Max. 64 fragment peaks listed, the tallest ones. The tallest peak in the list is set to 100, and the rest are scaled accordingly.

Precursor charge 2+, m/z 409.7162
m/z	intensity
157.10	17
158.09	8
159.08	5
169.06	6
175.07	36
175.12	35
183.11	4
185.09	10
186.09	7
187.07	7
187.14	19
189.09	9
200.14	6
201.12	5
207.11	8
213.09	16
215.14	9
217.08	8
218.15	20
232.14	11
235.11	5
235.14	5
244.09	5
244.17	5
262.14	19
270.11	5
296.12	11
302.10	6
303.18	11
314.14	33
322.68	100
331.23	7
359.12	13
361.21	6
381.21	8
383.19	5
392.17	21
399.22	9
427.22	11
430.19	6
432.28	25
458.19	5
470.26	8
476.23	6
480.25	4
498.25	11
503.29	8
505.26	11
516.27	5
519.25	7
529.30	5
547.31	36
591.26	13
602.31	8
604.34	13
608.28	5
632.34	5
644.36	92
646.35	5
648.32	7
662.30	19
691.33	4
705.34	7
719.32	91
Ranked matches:
* SSPDTIAK (confident, 99%)
Mods: none | Formula: C34H59N9O14 | Error: -0.4 ppm | Explained intensity: 41% | Neutral mass: 817.418 Da | Order not shown by the fragments: A7-K8
Matched peaks:
  175.07 b2
  200.14 y2-H2O
  201.12 y2-NH3
  218.15 y2
  296.12 PDT-H2O internal
  314.14 PDT internal
  322.68 y6²⁺
  331.23 y3
  427.22 PDTI internal
  432.28 y4
  529.30 y5-H2O
  547.31 y5
  644.36 y6

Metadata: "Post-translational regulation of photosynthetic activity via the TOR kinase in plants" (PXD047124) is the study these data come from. In terms of species, the sample is from Nicotiana benthamiana. Peptides were produced with trypsin as the protease. MS instrument: Q Exactive | fragmentation: HCD.